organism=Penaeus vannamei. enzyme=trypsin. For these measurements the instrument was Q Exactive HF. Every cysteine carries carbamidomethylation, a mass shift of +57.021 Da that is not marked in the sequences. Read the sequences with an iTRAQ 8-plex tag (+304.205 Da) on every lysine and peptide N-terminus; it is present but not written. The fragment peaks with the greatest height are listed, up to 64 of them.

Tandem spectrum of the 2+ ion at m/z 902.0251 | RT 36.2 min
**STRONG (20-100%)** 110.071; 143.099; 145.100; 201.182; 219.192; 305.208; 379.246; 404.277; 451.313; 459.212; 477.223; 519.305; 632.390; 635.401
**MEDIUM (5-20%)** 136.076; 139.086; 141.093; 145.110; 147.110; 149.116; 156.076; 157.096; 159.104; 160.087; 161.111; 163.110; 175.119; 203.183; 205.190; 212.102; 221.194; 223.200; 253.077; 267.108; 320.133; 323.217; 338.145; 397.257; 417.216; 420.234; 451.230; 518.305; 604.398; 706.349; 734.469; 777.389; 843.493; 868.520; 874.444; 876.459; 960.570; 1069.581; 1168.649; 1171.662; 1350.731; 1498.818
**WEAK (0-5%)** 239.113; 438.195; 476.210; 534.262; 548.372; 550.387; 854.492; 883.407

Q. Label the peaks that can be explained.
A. 451.31 = y1 +K, 635.40 = y3 +PS, 734.47 = y4 +V, 960.57 = y6 +PE, 1171.66 = y8 +PN, 404.28 = b1 +V, 519.31 = b2 +D, 632.39 = b3 +I, 843.49 = b5 +PN, 1069.58 = b7 +PE, 1168.65 = b8 +V, 604.40 = a3, 438.20 = internal PNPE

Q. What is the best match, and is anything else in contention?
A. VDIPNPEVPSK
Confidence: 99%

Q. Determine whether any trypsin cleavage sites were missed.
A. None.